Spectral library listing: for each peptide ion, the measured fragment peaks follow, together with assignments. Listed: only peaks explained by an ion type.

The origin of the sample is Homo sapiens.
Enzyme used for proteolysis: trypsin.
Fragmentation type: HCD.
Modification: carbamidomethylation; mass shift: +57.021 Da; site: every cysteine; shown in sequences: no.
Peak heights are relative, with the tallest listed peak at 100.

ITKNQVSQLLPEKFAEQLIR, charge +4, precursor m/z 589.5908
101.072:12 "imm. Q",
120.081:27 "imm. F",
175.119:33 "y1",
187.144:22 "a2",
197.128:13 "b2-H2O",
199.108:22 "internal-PE-CO",
215.139:14 "b2",
216.097:28 "internal-SQ",
227.103:26 "internal-PE",
230.149:7 "internal-TK",
243.109:6 "internal-NQ",
288.204:6 "y2",
329.181:18 "internal-SQL",
342.177:6 "internal-NQV",
355.197:18 "internal-PEK",
401.286:12 "y3",
410.897:6 "y10+++",
450.244:6 "b8++",
468.283:5 "internal-LPEK",
502.268:8 "internal-PEKF",
502.797:28 "y8++",
529.345:18 "y4",
558.312:4 "y9-H2O++",
567.321:6 "y9++",
585.332:6 "b5",
615.846:100 "y10++",
658.384:20 "y5",
672.388:22 "y11++",
684.403:5 "b6",
729.425:48 "y6",
784.435:7 "y13-NH3++",
836.471:6 "y14++",
876.492:75 "y7",
899.485:15 "b8",
1004.576:23 "y8",
1012.574:13 "b9",
1133.622:13 "y9",
1230.683:40 "y10"
Reliability: 99%

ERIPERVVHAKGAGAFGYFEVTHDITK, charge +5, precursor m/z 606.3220
110.072:21 "imm. H",
120.081:100 "imm. F",
129.103:38 "y1-H2O",
130.087:15 "y1-NH3",
136.076:49 "imm. Y",
147.113:17 "y1",
186.088:6 "internal-GAG",
239.114:10 "internal-TH",
248.161:15 "y2",
249.123:7 "internal-FE-CO",
253.094:13 "internal-HD",
257.124:6 "internal-GAGA",
269.125:9 "b2-NH3",
277.118:15 "internal-FE",
286.151:7 "b2",
307.170:9 "y5++",
354.141:19 "internal-THD",
357.692:6 "y6++",
361.246:13 "y3",
366.178:9 "internal-HDI",
385.221:7 "internal-ERV",
453.209:9 "internal-VTHD",
467.224:13 "internal-EVTH",
476.274:18 "y4",
524.632:7 "b15+++",
558.818:24 "b9++",
592.660:12 "b17+++",
592.994:15 "b17+++ M+1",
594.335:16 "b10++",
613.332:26 "y5",
614.319:7 "y17+++",
625.331:9 "b5",
647.016:18 "b18+++",
658.386:10 "b11++",
696.368:12 "y6-H2O",
714.379:49 "y6",
722.412:7 "b13++",
813.445:24 "y7",
942.492:13 "y8",
1089.557:11 "y9"
Reliability: 99%

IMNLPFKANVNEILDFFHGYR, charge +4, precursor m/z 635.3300
70.065:18 "imm. P",
72.081:30 "imm. V",
84.044:5 "imm. E-H2O",
86.096:100 "imm. L/I",
87.055:5 "imm. N",
88.039:3 "imm. D",
102.055:6 "imm. E",
104.052:11 "imm. M",
110.071:5 "imm. H",
120.080:42 "imm. F",
136.074:7 "imm. Y",
175.118:4 "y1",
199.179:4 "internal-IL-CO",
200.138:17 "internal-KA",
201.121:5 "internal-LD-CO",
217.135:26 "a2",
227.173:2 "internal-IL",
228.132:4 "internal-NL",
229.117:3 "internal-LD",
244.090:3 "internal-NE",
245.129:12 "b2",
246.089:6 "internal-MN",
266.634:4 "y4++",
359.171:13 "b3",
373.223:3 "internal-PFK",
395.198:5 "y3",
413.700:3 "y6++",
527.755:5 "y8++",
532.253:5 "y4",
679.322:4 "y5",
689.679:7 "y17+++",
826.394:3 "y6",
941.427:4 "y7"
Reliability: 99%